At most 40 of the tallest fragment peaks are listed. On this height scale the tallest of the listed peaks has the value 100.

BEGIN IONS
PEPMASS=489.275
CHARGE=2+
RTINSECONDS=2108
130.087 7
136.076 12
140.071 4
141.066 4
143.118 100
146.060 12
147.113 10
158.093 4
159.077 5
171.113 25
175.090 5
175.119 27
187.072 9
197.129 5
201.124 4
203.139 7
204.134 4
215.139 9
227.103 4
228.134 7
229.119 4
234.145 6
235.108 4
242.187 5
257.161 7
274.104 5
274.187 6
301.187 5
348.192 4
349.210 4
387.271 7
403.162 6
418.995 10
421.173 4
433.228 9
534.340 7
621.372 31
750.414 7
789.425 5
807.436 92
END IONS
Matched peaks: 175.119: y1 +R; 274.187: y2 +V; 387.271: y3 +I; 534.340: y4 +F; 621.372: y5 +S; 750.414: y6 +E; 807.436: y7 +G; 171.113: b2 +AV; 228.134: b3 +G; 158.093: y1-NH3; 257.161: y2-NH3; 789.425: y7-H2O; 143.118: a2; 159.077: int GE-CO; 187.072: int GE; 235.108: int SF; 274.104: int GES; 348.192: int SFI; 421.173: int GESF
Proposed sequence: AVGESFIVR (99%)
Mods: none
Elemental formula: C44H72N12O13
Intensity explained: 72%
Backbone bonds with an ion: 7 of 8
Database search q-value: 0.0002
Observed mass: 976.535 Da
Residues the ladder does not order: A1-V2

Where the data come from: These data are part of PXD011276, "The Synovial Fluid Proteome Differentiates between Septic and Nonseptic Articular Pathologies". Sample origin: Equus caballus. Sample conditions: material: synovial fluid; health: osteoarthritis; extract: ProteoMiner low-abundance protein enrichment, on-bead tryptic digest. Digestion of the proteins employed trypsin. MS used: Q Exactive.